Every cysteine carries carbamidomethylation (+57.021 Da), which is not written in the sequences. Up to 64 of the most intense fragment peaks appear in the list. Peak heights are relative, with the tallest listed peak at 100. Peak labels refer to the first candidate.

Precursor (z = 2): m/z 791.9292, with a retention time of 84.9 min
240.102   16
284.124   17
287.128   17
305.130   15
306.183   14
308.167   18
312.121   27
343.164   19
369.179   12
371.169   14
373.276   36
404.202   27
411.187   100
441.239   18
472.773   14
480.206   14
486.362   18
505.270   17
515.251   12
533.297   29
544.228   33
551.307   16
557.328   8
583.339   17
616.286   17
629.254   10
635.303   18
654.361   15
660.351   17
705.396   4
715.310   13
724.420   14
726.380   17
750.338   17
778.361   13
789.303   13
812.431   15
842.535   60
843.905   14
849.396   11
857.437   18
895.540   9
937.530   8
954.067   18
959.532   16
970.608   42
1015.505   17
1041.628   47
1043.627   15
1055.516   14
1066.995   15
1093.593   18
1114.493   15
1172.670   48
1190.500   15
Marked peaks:
- a3, 284.124
- b3, 312.121
- y3, 373.276
- b4, 411.187
- y4, 486.362
- y8, 842.535
- y9, 970.608
- y10, 1041.628
- y11, 1172.670
Candidate sequences:
#1 (-17.03)-QAEVMAQDAVALLLK, 99%
Elemental formula: C70H119N17O22S; Monoisotopic mass: 1581.8436 Da; Mass error: +0.1 ppm; Explained intensity: 35%; Bonds covered: 7 of 14; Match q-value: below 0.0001; Measured neutral mass: 1581.844 Da

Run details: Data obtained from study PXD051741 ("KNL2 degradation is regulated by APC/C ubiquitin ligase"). Origin (species): Arabidopsis thaliana. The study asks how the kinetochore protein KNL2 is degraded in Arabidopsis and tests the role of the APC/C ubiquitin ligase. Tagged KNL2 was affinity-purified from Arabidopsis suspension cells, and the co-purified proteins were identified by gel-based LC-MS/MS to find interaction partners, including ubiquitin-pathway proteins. Sample details: extract: IgG bead affinity purification, in-gel tryptic digest. Peptides were produced with trypsin as the protease. Instrument | maXis.